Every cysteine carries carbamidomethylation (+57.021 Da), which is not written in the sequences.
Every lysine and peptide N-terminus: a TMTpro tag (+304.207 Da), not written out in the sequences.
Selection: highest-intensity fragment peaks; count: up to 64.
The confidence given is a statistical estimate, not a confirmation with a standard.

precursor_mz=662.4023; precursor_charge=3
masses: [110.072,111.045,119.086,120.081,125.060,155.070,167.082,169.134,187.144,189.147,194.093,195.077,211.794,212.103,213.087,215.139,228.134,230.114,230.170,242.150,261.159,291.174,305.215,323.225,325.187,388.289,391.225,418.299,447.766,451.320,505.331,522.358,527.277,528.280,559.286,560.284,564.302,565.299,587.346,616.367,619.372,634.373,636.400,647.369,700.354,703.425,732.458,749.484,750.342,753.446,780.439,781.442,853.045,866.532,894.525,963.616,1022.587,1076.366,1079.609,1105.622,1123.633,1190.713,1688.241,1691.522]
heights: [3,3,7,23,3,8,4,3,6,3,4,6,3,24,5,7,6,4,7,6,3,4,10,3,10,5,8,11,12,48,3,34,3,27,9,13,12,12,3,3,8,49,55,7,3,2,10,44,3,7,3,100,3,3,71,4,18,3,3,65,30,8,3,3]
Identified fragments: [(451.320, "y1"), (522.358, "y2"), (636.400, "y3"), (749.484, "y4"), (963.616, "y6"), (418.299, "b1"), (505.331, "b2"), (634.373, "b3"), (781.442, "b4"), (894.525, "b5"), (1022.587, "b6"), (1123.633, "b7"), (619.372, "y3-NH3"), (732.458, "y4-NH3"), (616.367, "b3-H2O"), (1105.622, "b7-H2O"), (753.446, "a4"), (866.532, "a5"), (187.144, "int(TI-CO)"), (212.103, "int(QT-H2O)"), (215.139, "int(TI)"), (228.134, "int(IN)"), (230.114, "int(QT)"), (242.150, "int(LQ)"), (261.159, "int(FL)"), (120.081, "imm(F)"), (305.215, "intact tag")]
Possible sequences:
1) ISEFLQTIINAK 99%
Formula: C79[13C]14H155N17[15N]4O25
Error: -0.2 ppm
Intensity explained: 75%
From protein: Laminin subunit alpha-5 (LOC103055002, A0A9F2R8Z5)
Stretches of unproven order: none

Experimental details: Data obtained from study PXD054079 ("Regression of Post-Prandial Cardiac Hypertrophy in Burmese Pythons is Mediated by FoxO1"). The biological material was derived from Python bivittatus. Recorded for this sample: material: heart ventricle tissue; mixed: pooled feeding timepoints (TMT multiplex). The proteins had been digested by trypsin. The measurements were made on Q Exactive HF-X. Fragment peaks have been charge-reduced to 1+ wherever their charge could be determined.